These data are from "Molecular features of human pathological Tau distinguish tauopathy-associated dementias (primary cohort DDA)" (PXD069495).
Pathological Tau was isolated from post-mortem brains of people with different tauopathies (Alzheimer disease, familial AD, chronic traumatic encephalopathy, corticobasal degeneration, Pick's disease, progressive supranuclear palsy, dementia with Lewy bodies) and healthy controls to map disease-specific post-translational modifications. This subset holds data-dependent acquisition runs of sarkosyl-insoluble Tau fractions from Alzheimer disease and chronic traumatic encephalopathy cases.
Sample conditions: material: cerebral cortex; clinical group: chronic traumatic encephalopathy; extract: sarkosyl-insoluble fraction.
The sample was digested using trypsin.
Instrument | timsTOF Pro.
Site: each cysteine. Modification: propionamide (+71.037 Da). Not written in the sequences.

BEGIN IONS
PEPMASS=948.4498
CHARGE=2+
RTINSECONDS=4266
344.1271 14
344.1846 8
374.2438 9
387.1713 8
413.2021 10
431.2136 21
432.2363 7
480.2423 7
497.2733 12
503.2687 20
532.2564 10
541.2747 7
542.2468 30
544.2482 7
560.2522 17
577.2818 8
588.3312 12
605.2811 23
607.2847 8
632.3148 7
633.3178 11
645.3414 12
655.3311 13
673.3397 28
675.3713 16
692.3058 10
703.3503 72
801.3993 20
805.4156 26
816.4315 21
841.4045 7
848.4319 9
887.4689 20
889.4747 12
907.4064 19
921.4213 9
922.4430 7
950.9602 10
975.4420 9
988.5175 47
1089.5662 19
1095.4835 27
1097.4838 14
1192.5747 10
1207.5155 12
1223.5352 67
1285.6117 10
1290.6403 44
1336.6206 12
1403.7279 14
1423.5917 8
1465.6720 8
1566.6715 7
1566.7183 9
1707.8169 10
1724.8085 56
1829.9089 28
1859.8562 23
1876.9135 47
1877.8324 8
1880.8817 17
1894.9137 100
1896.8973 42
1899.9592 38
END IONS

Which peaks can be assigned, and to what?
| m/z | ion |
|---|---|
| 1223.5352 | y(10)+ |
| 542.2468 | b(5)-H2O+ |
| 673.3397 | b(6)+ |
| 1095.4835 | y(9)+ |
| 431.2136 | b(4)+ |
| 801.3993 | b(7)+ |
| 560.2522 | b(5)+ |
| 675.3713 | y(6)+ |
| 655.3311 | b(6)-H2O+ |
| 588.3312 | y(5)+ |
| 1336.6206 | y(11)+ |
| 645.3414 | a(6)+ |
| 413.2021 | b(4)-H2O+ |
| 921.4213 | y(8)+ |
| 1566.7183 | y(13)+ |
| 374.2438 | y(3)+ |
| 975.4420 | b(8)+ |
| 1423.5917 | b(12)+ |
| 1465.6720 | y(12)+ |
| 344.1846 | int LTE |

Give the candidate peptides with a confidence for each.
TDLTEIQCDMSDVNLK 99%

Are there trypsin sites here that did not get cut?
Missed sites: 0.

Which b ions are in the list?
b4, b5, b6, b7, b8 and b12.

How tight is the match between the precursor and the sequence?
The theoretical m/z is 948.4399, which gives an error of +10.4 ppm.